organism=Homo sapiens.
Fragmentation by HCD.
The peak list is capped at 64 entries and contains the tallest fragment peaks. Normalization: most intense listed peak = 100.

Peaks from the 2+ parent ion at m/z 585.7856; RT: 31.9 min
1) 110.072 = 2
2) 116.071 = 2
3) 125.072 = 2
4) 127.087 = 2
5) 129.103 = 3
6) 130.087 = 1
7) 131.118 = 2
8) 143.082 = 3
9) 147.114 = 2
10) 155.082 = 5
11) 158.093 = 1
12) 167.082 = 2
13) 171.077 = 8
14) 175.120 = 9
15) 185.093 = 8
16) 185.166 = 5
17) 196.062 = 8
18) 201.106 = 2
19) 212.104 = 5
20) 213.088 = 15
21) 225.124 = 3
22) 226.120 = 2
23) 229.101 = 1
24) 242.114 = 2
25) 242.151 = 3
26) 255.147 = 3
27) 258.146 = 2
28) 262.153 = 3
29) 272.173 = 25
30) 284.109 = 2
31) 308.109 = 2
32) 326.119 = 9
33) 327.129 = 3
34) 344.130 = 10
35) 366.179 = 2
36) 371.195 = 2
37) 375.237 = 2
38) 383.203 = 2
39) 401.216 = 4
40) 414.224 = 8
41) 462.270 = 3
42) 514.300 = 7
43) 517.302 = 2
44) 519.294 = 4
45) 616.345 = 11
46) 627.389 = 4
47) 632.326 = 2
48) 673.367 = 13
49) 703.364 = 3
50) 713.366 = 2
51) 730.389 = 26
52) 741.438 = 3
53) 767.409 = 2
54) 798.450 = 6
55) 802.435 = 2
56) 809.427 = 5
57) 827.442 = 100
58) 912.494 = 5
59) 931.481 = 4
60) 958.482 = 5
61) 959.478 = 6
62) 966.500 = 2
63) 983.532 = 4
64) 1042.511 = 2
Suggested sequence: DPMPGGPGSLSR
Assignment confidence: confident, 99%
Formula: C48H79N15O17S
Error: +5.8 ppm
Explained intensity: 65%
Source protein: Amyloid-beta A4 precursor protein-binding family A member 3 (APBA3, O96018)
Labelled peaks:
* 127.087 = int PG-CO
* 155.082 = int PG
* 158.093 = y1-NH3
* 175.120 = y1
* 185.093 = a2
* 201.106 = int PM-CO
* 212.104 = int PGG
* 213.088 = b2
* 229.101 = int PM
* 242.114 = int PGS
* 258.146 = int GSL
* 262.153 = y2
* 326.119 = b3-H2O
* 344.130 = b3
* 366.179 = int PGGPG
* 375.237 = y3
* 414.224 = y9++
* 462.270 = y4
* 519.294 = y5
* 616.345 = y6
* 673.367 = y7
* 713.366 = y8-NH3
* 730.389 = y8
* 809.427 = y9-H2O
* 827.442 = y9
* 958.482 = y10
* 959.478 = y10 iso1